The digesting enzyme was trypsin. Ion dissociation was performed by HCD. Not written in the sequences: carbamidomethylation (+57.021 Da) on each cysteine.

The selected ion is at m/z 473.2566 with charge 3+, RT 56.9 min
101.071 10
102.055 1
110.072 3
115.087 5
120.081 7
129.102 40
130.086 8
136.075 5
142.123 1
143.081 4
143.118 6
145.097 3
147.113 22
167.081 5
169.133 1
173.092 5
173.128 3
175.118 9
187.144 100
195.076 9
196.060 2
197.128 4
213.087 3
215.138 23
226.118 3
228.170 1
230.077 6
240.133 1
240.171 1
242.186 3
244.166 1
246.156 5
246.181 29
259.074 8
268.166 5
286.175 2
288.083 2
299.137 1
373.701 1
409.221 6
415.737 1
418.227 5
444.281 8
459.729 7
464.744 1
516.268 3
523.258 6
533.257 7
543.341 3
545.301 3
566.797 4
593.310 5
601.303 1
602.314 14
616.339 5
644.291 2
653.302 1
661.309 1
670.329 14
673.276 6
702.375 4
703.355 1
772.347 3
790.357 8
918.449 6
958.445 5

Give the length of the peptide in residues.
Residues: 13.

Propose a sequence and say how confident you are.
TLATIKEQN[+0.9840]GDVK - near certain, 99%

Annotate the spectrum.
101.07: immonium Q | 102.06: immonium E | 129.10: y1-H2O | 130.09: y1-NH3 | 145.10: int. AT-CO | 147.11: y1 | 173.09: int. AT | 187.14: a2 | 197.13: b2-H2O | 215.14: b2 | 228.17: y2-H2O | 242.19: int. IK | 246.18: y2 | 268.17: b3-H2O | 286.18: b3 | 288.08: int. N[+0.9840]GD | 418.23: y4 | 459.73: y8++ | 516.27: y9++ | 533.26: y5 | 566.80: y10++ | 593.31: y11-H2O++ | 602.31: y11++ | 644.29: y6-NH3 | 661.31: y6 | 772.35: y7-H2O | 790.36: y7 | 918.45: y8

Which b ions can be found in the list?
b2 and b3.

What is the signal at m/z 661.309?
m/z 661.309, ion y6, the last 6 residues (QNGDVK), charge 1+.

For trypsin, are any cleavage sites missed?
1, C-terminal to K6.

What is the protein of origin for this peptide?
26S proteasome non-ATPase regulatory subunit 12 (PSMD12, O00232), residues 148 to 160.